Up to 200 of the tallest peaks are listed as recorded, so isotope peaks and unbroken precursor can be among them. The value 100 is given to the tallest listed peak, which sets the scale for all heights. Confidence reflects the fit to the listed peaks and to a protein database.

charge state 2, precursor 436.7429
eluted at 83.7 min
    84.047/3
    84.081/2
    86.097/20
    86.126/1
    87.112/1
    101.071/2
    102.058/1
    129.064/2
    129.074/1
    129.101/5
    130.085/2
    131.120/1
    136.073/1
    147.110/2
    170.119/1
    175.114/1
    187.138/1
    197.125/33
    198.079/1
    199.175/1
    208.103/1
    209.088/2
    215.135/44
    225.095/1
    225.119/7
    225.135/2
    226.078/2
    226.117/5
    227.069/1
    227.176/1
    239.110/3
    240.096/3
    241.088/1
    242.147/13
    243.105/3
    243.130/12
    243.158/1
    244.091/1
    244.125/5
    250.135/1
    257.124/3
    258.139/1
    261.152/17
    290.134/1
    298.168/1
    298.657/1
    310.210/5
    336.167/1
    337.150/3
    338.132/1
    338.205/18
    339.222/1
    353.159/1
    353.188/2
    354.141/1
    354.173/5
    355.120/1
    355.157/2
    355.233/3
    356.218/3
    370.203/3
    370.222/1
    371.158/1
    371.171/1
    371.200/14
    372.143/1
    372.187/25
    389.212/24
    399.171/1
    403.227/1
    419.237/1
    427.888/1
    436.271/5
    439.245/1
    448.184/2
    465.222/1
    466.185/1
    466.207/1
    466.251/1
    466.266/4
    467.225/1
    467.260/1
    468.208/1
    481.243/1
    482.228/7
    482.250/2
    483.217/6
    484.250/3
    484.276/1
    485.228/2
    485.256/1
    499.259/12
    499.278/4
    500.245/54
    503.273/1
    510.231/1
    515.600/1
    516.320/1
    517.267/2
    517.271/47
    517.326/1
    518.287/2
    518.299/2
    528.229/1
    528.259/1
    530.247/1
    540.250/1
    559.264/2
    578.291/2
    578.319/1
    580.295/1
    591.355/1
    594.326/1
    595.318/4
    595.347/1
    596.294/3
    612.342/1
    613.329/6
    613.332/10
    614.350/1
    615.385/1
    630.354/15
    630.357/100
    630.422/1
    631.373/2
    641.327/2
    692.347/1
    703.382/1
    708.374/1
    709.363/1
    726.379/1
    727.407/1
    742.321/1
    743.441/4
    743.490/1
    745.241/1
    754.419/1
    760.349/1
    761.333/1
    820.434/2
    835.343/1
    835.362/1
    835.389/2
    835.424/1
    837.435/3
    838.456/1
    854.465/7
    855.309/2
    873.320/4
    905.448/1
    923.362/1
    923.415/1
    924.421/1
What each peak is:
- y1, 147.110
- y2, 261.152
- y3, 389.212
- y4, 517.271
- y5, 630.357
- y6, 743.441
- b2, 243.130
- b3, 356.218
- b4, 484.276
- b5, 612.342
- b6, 726.379
- y1-H2O, 129.101
- y1-NH3, 130.085
- y2-NH3, 244.125
- y3-H2O, 371.200
- y3-NH3, 372.187
- y4-H2O, 499.259
- y4-NH3, 500.245
- y5-NH3, 613.329
- b2-H2O, 225.119
- b3-H2O, 338.205
- b4-H2O, 466.266
- b5-H2O, 594.326
- b5-NH3, 595.318
- b6-H2O, 708.374
- b6-NH3, 709.363
- a2, 215.135
- int(IL), 227.176
- int(LQ), 242.147
- int(QQ), 257.124
- int(ILQ), 355.233
- int(LQQN), 484.250
- imm K-NH3, 84.081
- imm L/I, 86.097
- imm Q, 101.071
- int(LQQN) isotope, 485.256
Peptide matches:
1. EILQQNK | high
Formula: C37H65N11O13; Monoisotopic mass: 871.4763 Da; Mass error: -5.8 ppm; Bond coverage: 6 of 6; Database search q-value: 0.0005; Source protein: Chaperone protein HtpG (htpG, P56116); Protein positions: 342-348; Organism: Helicobacter pylori; Precursor neutral mass: 871.471 Da

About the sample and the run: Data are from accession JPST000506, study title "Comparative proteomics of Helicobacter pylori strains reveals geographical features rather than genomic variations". The sample: organism: Helicobacter pylori. Protease for the digest: trypsin.